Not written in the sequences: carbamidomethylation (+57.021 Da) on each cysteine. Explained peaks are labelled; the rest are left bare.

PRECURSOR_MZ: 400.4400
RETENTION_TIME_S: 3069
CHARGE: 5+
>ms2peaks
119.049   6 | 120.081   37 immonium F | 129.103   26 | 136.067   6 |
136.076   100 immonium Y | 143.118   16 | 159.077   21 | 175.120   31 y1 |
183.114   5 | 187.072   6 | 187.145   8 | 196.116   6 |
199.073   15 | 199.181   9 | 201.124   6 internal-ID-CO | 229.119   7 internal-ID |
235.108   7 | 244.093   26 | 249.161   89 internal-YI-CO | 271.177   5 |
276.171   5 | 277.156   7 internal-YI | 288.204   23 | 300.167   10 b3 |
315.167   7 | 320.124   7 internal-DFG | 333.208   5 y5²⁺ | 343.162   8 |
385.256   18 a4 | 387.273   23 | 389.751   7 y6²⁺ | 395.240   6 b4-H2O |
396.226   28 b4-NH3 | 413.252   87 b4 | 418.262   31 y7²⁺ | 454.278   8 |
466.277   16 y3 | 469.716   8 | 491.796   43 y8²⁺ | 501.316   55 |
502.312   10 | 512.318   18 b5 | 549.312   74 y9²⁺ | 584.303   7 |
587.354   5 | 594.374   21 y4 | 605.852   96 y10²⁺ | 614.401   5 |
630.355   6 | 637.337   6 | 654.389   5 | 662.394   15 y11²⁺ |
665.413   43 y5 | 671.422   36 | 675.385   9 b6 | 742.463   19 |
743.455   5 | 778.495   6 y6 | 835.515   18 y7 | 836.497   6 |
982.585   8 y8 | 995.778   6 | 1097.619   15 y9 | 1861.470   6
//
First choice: KGNLVYIIDFGLAKKYR
ID confidence: 99%
Mods: none
Calculated monoisotopic mass: 1997.1462 Da
Mass error: +8.7 ppm
Intensity explained: 67%
Bonds covered: 13 of 16
Observed mass: 1997.164 Da

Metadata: The biological material was derived from Homo sapiens. Enzymatic digestion was performed using trypsin. Fragmentation | HCD.